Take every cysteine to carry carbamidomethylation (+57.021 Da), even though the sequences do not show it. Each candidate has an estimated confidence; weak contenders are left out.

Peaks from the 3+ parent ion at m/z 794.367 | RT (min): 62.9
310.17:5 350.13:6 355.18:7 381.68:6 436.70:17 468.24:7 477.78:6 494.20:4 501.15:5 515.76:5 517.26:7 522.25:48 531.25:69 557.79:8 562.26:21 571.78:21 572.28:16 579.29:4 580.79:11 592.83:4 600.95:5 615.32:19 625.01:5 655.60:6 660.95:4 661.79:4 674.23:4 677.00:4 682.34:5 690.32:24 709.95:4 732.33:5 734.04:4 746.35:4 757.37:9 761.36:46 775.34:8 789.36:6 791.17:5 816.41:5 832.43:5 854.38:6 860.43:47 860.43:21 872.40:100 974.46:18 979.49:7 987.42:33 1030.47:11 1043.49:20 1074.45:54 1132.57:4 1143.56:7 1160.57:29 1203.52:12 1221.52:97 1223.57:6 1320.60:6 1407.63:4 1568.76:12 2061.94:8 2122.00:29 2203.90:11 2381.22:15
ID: KSCSVQAVNSVFSDPCFGTYK
Match confidence: confident, 99%
Modifications: only the fixed ones; Formula: C103H157N27O34S2; Monoisotopic mass: 2380.0828 Da; Backbone bonds with an ion: 14 of 20; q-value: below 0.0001; Protein match: L-rhamnose-binding lectin CSL3-like (LOC113041392, A0A6P6J5T4); Location: 108-128; Residues the ladder does not order: K1-V5, G18-T19, Y20-K21
Matched peaks:
ion	m/z
y7	872.40
y10	1221.52
b10^2	531.25
y9	1074.45
b10-H2O^2	522.25
b8	860.43
b7	761.36
y8	987.42
b11	1160.57
b6	690.32
b5	562.26
b11-H2O^2	571.78
b10-H2O	1043.49
y5	615.32
b9	974.46
y7^2	436.70
b11-NH3^2	572.28
y10-H2O	1203.52
b11^2	580.79
y6	775.34
b11-NH3	1143.56
y4	468.24
y11	1320.60
y7-H2O	854.38
y2	310.17
a8	832.43
b14-H2O^2	746.35
a11	1132.57
y12	1407.63

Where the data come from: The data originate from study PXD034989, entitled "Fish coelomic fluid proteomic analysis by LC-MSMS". Proteolysis: trypsin. MS/MS acquired on timsTOF Pro.